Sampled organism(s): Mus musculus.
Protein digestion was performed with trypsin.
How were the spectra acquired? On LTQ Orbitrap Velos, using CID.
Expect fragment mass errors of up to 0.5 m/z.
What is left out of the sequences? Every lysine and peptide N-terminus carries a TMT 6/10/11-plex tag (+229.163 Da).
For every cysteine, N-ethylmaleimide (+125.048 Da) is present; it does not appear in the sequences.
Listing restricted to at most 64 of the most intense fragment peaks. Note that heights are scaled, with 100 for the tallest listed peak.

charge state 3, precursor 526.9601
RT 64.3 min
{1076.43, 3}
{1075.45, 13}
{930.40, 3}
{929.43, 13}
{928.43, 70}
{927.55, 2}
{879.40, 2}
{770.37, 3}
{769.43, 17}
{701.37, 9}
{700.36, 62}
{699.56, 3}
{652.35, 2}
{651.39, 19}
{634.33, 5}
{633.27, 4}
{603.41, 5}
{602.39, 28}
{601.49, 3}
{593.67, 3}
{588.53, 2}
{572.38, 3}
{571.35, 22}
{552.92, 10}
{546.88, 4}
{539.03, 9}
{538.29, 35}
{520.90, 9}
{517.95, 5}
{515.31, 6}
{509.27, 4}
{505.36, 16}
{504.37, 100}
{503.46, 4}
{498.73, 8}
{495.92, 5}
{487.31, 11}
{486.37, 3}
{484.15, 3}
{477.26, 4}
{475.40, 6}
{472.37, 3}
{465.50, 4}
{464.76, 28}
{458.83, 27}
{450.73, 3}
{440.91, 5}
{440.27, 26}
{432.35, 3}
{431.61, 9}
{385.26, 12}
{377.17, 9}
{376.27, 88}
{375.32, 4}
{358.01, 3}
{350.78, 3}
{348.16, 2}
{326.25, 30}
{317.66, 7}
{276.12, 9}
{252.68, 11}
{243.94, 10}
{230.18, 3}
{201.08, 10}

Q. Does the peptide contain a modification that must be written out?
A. The answer is no.

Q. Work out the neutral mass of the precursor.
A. Neutral mass: 1577.858 Da; formula: (m/z − 1.00728) × 3.

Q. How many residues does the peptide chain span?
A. 8 residues.

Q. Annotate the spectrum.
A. 376.27 is y1; 504.37 is y2; 252.68 is y2 2+; 651.39 is y3; 326.25 is y3 2+; 879.40 is y4; 440.27 is y4 2+; 472.37 is b2; 571.35 is b3; 700.36 is b4; 350.78 is b4 2+; 928.43 is b5; 464.76 is b5 2+; 1075.45 is b6; 538.29 is b6 2+; 602.39 is b7 2+; 486.37 is y2-H2O; 487.31 is y2-NH3; 634.33 is y3-NH3; 520.90 is precursor-H2O 3+; 377.17 is y1 M+1; 505.36 is y2 M+1; 572.38 is b3 M+1; 652.35 is y3 M+1; 701.37 is b4 M+1; 929.43 is b5 M+1; 1076.43 is b6 M+1

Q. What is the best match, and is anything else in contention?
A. ELVECFQK
Confidence: 0.99

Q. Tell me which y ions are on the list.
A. y1, y2, y3 and y4.

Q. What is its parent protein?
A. Delta(3,5)-Delta(2,4)-dienoyl-CoA isomerase, mitochondrial (Ech1, O35459), residues 87 to 94.